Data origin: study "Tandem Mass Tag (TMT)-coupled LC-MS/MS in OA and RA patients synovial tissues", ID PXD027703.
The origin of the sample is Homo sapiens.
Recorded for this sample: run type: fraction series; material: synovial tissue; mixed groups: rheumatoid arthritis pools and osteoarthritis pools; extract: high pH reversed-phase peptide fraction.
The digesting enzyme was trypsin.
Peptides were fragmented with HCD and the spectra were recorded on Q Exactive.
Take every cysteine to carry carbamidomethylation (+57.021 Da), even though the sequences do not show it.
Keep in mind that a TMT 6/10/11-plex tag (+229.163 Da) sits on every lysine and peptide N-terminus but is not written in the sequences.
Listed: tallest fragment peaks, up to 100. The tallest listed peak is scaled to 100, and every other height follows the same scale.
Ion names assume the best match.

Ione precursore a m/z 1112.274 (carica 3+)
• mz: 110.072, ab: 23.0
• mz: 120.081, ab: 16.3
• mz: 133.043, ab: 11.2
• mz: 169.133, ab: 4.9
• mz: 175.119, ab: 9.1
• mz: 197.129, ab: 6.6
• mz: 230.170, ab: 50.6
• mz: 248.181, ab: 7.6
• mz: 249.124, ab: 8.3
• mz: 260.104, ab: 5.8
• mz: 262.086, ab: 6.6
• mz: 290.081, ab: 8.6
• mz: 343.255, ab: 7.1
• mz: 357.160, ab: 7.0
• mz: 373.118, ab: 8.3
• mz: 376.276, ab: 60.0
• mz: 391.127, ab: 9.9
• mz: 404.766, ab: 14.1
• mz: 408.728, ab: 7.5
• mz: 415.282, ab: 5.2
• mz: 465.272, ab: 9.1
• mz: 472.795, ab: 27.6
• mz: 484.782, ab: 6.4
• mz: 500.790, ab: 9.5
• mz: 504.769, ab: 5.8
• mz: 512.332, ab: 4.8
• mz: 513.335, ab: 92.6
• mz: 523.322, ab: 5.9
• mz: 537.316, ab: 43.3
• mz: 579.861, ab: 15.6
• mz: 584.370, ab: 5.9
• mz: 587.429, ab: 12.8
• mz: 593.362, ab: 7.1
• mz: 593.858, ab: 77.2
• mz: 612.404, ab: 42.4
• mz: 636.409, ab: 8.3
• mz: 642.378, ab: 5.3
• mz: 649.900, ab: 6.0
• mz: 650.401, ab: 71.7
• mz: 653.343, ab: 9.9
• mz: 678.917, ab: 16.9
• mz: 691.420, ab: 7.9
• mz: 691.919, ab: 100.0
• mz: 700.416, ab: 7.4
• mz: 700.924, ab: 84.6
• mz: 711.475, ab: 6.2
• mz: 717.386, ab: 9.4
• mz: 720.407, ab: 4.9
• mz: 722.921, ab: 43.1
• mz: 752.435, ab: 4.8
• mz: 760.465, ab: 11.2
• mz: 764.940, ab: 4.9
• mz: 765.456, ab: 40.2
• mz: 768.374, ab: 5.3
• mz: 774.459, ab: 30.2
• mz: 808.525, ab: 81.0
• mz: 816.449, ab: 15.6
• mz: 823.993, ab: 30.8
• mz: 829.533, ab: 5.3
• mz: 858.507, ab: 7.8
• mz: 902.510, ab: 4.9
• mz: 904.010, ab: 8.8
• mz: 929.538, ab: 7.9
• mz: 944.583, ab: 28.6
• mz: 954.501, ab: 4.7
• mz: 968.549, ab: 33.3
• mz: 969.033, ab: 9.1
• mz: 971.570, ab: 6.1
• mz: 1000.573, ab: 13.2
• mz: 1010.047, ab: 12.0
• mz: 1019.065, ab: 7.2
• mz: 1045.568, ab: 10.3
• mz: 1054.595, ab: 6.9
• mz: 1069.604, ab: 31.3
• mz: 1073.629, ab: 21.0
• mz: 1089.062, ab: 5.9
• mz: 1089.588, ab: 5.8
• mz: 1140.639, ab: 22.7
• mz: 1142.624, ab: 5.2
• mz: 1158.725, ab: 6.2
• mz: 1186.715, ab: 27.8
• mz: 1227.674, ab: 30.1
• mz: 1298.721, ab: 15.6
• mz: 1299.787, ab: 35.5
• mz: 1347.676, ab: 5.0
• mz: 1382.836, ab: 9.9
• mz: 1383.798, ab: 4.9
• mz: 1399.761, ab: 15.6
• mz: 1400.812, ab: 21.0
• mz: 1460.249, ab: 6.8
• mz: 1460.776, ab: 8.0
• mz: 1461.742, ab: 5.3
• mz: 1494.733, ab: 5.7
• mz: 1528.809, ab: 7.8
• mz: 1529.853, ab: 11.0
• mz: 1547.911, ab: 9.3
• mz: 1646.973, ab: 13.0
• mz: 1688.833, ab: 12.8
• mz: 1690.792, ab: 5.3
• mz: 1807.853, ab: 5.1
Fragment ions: 376.276 y_1 +K, 513.335 y_2 +H, 612.404 y_3 +V, 711.475 y_4 +V, 808.525 y_5 +P, 404.766 y_5^2, 968.549 y_6 +C, 484.782 y_6^2, 1069.604 y_7 +T, 1140.639 y_8 +A, 1227.674 y_9 +S, 1298.721 y_10 +A, 1399.761 y_11 +T, 1528.809 y_12 +E, 1688.833 y_13 +C, 587.429 b_1 +K, 415.282 b_3^2 +IE, 944.583 b_4 +D, 472.795 b_4^2, 1073.629 b_5 +E, 537.316 b_5^2, 1186.715 b_6 +L, 593.858 b_6^2, 1299.787 b_7 +I, 650.401 b_7^2, 700.924 b_8^2 +T, 1547.911 b_9 +F, 774.459 b_9^2, 1646.973 b_10 +V, 823.993 b_10^2, 904.010 b_11^2 +C, 1382.836 b_8-H2O, 691.919 b_8-H2O^2, 765.456 b_9-H2O^2, 1010.047 b_13-H2O^2, 1045.568 b_14-H2O^2, 169.133 PV-CO internal, 197.129 PV internal, 249.124 TF internal, 260.104 VC internal, 262.086 TC internal, 290.081 CE internal, 357.160 CPV internal, 373.118 CET-H2O internal, 391.127 CET internal, 110.072 immonium H, 120.081 immonium F, 133.043 immonium C(cam), 230.170 intact tag
Top candidate: KIEDELITFVCETASATCPVVHK 0.99
PTMs: only the fixed ones
Calculated monoisotopic mass: 3333.7921 Da
Share of listed intensity explained: 76%
Bonds covered: 21 of 22
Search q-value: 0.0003
Protein: Collagen alpha-1(XIV) chain (COL14A1, Q05707)
Order taken from the database: I2-E3